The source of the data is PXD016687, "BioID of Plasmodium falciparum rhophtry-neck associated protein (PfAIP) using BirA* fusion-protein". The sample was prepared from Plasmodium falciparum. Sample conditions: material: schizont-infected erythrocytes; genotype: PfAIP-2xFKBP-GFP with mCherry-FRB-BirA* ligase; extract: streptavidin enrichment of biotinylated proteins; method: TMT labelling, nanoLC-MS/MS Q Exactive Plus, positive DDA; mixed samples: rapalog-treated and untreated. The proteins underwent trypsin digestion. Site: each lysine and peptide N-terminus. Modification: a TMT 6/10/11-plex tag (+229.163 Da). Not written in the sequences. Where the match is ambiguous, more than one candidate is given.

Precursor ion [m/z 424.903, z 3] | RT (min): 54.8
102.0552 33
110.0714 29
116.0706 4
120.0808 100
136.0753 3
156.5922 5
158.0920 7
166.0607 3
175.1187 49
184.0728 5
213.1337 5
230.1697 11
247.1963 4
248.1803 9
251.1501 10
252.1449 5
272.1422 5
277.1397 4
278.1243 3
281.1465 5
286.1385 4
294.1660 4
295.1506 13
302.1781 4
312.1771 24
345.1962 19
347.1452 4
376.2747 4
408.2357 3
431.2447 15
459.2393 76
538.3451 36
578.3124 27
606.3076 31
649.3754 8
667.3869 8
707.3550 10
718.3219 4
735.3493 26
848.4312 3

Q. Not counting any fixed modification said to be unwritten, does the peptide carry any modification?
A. None.

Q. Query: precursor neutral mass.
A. Subtract 1.00728 from the m/z and multiply the result by 3: 1271.687 Da.

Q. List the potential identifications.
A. DNFEILHR (prob. 99%)

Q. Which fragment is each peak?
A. 102.0552 is immonium E, 110.0714 is immonium H, 120.0808 is immonium F, 156.5922 is y2++, 158.0920 is y1-NH3, 175.1187 is y1, 213.1337 is y3++, 230.1697 is intact tag, 251.1501 is int LH, 294.1660 is y2-H2O, 295.1506 is y2-NH3, 312.1771 is y2, 345.1962 is b1, 408.2357 is y3-NH3, 431.2447 is a2, 459.2393 is b2, 538.3451 is y4, 578.3124 is a3, 606.3076 is b3, 649.3754 is y5-H2O, 667.3869 is y5, 707.3550 is a4, 718.3219 is b4-NH3, 735.3493 is b4, 848.4312 is b5

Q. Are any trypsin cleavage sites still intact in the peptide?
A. Missed cleavages: none.

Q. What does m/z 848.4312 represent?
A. The signal at m/z 848.4312 is annotated b5: the first 5 residues (DNFEI), charge 1+.

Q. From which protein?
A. histone acetyltransferase (PF3D7_0416400, C0H4A7), residues 625 to 632.

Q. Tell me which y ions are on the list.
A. y1, y2, y3, y4 and y5.